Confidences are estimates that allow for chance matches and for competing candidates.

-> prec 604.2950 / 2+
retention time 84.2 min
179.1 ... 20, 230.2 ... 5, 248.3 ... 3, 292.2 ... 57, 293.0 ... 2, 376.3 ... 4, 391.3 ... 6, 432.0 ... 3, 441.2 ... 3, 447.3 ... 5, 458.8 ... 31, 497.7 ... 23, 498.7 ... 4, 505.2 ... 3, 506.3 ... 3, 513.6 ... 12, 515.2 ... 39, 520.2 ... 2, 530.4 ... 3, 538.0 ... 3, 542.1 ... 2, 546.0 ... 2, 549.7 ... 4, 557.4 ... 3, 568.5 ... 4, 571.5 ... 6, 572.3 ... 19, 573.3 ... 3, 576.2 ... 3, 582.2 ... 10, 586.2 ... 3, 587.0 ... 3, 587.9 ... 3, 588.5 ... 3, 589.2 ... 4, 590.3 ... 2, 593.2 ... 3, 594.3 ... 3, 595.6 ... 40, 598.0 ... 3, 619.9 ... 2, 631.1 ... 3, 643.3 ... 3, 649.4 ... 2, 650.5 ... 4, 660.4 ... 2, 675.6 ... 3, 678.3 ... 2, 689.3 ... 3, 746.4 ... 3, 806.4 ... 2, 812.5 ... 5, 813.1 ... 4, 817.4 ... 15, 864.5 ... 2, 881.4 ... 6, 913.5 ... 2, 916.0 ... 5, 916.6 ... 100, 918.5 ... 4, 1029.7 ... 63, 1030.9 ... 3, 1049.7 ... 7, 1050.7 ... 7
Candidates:
1) [+229.1629]-DANTDAVLC[+57.0215]: high, 99%
Precursor mass error: +0.1 ppm | Matched intensity: 51% | From protein: Acetyl-CoA synthetase (PAPYR_1269, A0ABQ8UX06) | Protein positions: 503-511 | Organism: Paratrimastix pyriformis | Termini: one end was not made by the enzyme | Order taken from the database: D1-N3, T4-D5
Peak annotations:
- 179.1: y1
- 292.2: y2
- 391.3: y3
- 678.3: y6
- 530.4: b3
- 746.4: b5
- 817.4: b6
- 916.6: b7
- 1029.7: b8
- 660.4: y6-H2O
- 595.6: prec-H2O²⁺

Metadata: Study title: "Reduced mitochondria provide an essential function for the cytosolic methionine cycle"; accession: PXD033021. Species of origin: Paratrimastix pyriformis. Conditions of this sample: material: cells; tmt channels: differential centrifugation subcellular fractions (LOPIT). Cleaved with trypsin. Mass spectrometer: Orbitrap Fusion. Fragmentation method: CID. The fragment scans are low resolution (about ±0.5 m/z).